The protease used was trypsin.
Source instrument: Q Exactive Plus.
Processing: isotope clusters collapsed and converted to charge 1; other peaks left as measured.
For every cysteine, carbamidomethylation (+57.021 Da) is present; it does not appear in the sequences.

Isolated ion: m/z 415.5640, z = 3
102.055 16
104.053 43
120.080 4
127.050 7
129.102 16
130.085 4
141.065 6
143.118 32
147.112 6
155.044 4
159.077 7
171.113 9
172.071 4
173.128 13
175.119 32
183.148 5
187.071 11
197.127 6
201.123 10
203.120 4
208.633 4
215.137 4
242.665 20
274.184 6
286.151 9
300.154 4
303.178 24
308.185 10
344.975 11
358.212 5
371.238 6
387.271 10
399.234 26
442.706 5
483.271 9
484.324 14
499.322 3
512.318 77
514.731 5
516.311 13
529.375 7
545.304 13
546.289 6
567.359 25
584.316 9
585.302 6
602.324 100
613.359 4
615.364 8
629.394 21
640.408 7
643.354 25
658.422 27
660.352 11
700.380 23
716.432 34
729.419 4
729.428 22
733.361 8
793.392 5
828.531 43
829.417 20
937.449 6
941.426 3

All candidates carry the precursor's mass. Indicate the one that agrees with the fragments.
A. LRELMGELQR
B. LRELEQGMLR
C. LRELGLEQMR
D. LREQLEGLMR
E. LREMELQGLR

A.

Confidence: secure, 99%
Peak assignments: immonium E = 102.055 | immonium M = 104.053 | internal-GE-CO = 159.077 | y1 = 175.119 | internal-GE = 187.071 | y3²⁺ = 208.633 | y2-NH3 = 286.151 | internal-GEL = 300.154 | y2 = 303.178 | a3 = 371.238 | b3 = 399.234 | a4 = 484.324 | b4 = 512.318 | y4 = 545.304 | y5-H2O = 584.316 | y5-NH3 = 585.302 | y5 = 602.324 | a5 = 615.364 | b5 = 643.354 | b6 = 700.380 | y6 = 733.361 | b7 = 829.417